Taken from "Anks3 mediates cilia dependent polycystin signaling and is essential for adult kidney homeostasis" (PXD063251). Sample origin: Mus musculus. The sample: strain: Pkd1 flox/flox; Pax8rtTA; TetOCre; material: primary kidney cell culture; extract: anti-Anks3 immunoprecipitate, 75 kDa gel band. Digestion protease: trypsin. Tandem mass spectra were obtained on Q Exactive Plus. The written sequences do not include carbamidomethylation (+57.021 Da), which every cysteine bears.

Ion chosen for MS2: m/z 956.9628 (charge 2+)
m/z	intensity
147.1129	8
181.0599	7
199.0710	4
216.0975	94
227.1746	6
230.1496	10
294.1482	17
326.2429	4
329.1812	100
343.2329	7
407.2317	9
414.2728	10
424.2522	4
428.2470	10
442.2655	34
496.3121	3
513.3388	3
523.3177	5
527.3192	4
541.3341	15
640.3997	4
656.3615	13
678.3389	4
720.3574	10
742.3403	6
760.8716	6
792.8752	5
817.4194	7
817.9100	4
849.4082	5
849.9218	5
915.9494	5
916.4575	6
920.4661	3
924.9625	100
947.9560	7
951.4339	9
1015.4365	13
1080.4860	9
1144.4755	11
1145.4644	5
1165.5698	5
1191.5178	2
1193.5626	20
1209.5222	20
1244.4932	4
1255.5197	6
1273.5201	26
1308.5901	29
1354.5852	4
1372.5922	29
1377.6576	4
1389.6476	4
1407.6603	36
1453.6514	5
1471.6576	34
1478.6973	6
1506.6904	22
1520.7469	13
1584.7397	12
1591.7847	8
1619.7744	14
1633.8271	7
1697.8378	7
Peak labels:
147.1129: y1
294.1482: y2
407.2317: y3
720.3574: y6
849.4082: y7
1144.4755: y10
1273.5201: y11
1372.5922: y12
1471.6576: y13
1584.7397: y14
792.8752: y14++
1697.8378: y15
216.0975: b2
329.1812: b3
442.2655: b4
541.3341: b5
640.3997: b6
920.4661: b8
1193.5626: b11
1377.6576: b13
1506.6904: b14
1619.7744: b15
230.1496: y2-CH4SO
343.2329: y3-CH4SO
656.3615: y6-CH4SO
1080.4860: y10-CH4SO
1209.5222: y11-CH4SO
1255.5197: y11-H2O
1308.5901: y12-CH4SO
1354.5852: y12-H2O
1407.6603: y13-CH4SO
1453.6514: y13-H2O
1520.7469: y14-CH4SO
760.8716: y14-CH4SO++
1633.8271: y15-CH4SO
199.0710: b2-NH3
424.2522: b4-H2O
523.3177: b5-H2O
414.2728: a4
513.3388: a5
1165.5698: a11
1478.6973: a14
1591.7847: a15
924.9625: precursor-CH4SO++
947.9560: precursor-H2O++
227.1746: int(LI)
326.2429: int(LIV)
Proposed peptide: SQLIVVEEGSEPSELM[Oxidation]K + a sodium ion in place of a proton (+21.982 Da) (site open) - very likely, 90%
Species: Mus musculus